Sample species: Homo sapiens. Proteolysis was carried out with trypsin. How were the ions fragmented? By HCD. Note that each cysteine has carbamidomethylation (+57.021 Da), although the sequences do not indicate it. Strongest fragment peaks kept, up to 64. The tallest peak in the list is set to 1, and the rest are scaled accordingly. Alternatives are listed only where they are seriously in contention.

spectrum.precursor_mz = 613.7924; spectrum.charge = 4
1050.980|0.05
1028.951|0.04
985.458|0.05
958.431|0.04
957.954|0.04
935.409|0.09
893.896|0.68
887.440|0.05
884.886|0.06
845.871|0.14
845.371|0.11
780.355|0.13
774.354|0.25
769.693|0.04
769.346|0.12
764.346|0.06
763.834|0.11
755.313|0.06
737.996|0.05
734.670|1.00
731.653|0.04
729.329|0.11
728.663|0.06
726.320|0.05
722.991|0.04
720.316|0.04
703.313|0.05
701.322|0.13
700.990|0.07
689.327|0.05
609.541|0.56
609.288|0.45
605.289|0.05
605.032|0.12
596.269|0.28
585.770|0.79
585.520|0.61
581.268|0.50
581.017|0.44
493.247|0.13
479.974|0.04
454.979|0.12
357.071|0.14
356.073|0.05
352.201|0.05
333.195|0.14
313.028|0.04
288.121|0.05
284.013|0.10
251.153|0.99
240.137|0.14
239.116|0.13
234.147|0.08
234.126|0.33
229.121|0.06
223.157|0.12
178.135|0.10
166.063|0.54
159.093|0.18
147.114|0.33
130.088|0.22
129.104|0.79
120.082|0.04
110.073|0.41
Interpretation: IHTGEKPYHCKECGKSFAFR (moderate)
Measured neutral mass: 2451.140 Da
Peaks accounted for:
734.670: y18^3
251.153: b2
585.770: y19^4 isotope
893.896: y14^2
585.520: y19^4
609.541: prec-NH3^4
609.288: b15^3
110.073: Imm-H
596.269: y14^3
845.871: y13^2 isotope
701.322: y17^3 isotope
780.355: y19^3
223.157: a2
845.371: y13^2
763.834: y12^2
700.990: y17^3
884.886: y14-H2O^2
352.201: b3
1050.980: y17^2
957.954: y15^2
120.082: Imm-F